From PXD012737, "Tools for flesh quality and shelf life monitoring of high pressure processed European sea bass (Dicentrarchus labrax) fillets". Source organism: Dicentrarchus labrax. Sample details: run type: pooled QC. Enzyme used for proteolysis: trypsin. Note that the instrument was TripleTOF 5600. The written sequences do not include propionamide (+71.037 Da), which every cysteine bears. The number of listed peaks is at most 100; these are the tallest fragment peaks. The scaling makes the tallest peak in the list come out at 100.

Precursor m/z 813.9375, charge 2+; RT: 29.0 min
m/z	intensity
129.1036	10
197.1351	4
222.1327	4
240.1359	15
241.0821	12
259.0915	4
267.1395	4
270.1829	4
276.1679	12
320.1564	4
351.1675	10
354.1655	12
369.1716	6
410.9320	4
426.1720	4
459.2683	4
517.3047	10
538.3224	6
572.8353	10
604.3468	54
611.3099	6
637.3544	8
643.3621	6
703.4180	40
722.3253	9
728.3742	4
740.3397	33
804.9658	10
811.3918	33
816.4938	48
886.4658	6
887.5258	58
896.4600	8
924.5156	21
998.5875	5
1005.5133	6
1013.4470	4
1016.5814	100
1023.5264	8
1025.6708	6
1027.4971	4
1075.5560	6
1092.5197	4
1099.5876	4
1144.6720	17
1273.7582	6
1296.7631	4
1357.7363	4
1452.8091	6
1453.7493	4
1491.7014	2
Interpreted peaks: 241.0821 int(EE-H2O) | 259.0915 int(EE) | 276.1679 y2 | 354.1655 b3 | 517.3047 y4 | 572.8353 y10(2+) | 604.3468 y5 | 611.3099 b5 | 637.3544 y11(2+) | 703.4180 y6 | 722.3253 b6-H2O | 740.3397 b6 | 811.3918 b7 | 816.4938 y7 | 887.5258 y8 | 1005.5133 b9-H2O | 1016.5814 y9 | 1023.5264 b9 | 1144.6720 y10
ID: [-17.0265]-QLEEKEALVSQLTR, probability 50%; or [-17.0265]-QIEEKEALVSQLTR, probability 50%
I/L variants: identical fragment masses.
Neutral mass: 1625.860 Da